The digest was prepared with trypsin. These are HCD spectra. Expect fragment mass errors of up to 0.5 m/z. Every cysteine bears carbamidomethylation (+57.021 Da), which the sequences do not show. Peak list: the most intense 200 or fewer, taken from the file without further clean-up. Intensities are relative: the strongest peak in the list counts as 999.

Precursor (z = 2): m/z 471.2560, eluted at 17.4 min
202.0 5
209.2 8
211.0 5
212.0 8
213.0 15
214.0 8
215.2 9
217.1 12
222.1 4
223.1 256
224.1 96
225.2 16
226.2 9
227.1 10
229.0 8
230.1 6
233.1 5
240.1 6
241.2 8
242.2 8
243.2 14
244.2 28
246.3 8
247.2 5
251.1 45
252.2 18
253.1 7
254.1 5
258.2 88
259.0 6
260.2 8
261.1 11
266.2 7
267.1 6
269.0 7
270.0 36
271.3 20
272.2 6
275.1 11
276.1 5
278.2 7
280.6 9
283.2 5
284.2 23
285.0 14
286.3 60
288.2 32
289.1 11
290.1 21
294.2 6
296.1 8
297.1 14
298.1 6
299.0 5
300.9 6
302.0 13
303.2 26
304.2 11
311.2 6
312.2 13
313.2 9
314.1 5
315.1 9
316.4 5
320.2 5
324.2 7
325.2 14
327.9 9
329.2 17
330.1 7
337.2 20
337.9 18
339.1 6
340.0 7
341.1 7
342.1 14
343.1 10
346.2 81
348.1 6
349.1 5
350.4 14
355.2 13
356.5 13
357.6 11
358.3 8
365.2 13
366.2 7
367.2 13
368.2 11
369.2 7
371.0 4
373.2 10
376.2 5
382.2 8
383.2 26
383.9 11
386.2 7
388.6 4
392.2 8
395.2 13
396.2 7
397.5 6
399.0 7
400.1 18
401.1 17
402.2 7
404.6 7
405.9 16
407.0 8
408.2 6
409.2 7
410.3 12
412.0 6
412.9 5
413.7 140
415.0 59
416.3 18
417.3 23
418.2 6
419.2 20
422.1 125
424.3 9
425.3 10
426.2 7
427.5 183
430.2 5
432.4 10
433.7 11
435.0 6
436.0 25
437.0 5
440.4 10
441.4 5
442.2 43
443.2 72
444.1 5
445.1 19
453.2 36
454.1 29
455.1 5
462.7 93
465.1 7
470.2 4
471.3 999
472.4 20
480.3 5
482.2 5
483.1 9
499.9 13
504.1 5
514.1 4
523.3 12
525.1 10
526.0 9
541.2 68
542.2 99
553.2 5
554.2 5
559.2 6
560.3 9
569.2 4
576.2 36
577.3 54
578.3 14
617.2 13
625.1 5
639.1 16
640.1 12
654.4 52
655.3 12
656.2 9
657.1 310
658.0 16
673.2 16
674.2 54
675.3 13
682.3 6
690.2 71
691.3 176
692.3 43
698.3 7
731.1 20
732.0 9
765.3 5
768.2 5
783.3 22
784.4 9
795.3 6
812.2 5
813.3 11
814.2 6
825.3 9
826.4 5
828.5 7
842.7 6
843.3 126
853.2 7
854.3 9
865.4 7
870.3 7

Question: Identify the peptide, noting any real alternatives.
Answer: ASEIVSAHK - 99%

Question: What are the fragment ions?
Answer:
* 284.2 = y2
* 355.2 = y3
* 442.2 = y4
* 541.2 = y5
* 654.4 = y6
* 436.0 = y8 2+
* 288.2 = b3
* 270.0 = b3-H2O
* 383.2 = b4-H2O
* 655.3 = y6 M+1

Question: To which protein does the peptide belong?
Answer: Toxin YwqJ (ywqJ, P96722), residues 111 to 119.